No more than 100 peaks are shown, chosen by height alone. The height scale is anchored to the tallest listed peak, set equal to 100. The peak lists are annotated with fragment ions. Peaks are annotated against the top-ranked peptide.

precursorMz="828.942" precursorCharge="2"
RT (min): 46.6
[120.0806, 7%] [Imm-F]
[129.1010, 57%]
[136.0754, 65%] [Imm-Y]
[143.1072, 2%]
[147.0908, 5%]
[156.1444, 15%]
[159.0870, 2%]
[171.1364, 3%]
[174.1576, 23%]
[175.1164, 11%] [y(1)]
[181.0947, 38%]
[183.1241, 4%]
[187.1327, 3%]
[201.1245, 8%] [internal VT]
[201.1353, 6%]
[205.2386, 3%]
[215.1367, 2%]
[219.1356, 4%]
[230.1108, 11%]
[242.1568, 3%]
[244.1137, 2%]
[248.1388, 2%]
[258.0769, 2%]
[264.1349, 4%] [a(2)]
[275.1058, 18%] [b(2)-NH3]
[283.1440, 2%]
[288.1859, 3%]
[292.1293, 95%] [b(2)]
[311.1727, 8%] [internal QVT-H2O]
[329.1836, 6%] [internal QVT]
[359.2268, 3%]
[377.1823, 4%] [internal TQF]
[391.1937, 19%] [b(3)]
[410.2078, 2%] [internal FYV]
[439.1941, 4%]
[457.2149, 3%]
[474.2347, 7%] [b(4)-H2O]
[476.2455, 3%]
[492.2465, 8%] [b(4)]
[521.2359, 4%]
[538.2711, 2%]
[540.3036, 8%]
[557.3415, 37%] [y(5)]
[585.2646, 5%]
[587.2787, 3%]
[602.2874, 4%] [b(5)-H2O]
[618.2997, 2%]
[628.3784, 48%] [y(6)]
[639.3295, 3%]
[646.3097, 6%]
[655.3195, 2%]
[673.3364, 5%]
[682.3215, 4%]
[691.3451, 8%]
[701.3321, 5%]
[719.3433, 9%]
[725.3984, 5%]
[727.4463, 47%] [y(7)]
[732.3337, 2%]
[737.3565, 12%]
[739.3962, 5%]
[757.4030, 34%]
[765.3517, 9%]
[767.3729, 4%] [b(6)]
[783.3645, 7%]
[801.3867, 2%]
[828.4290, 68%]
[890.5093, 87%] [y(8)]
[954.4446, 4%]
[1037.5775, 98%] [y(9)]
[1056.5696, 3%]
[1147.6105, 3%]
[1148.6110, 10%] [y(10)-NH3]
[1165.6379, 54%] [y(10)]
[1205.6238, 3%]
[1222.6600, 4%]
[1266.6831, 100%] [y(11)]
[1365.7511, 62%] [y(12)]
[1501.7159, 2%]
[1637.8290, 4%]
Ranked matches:
1. YQVTQFYVAPTALR | 99%
Modifications: none; Monoisotopic mass: 1655.8671 Da; Intensity explained: 65%; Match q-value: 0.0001; Precursor neutral mass: 1655.869 Da

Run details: The enzyme used for digestion was trypsin.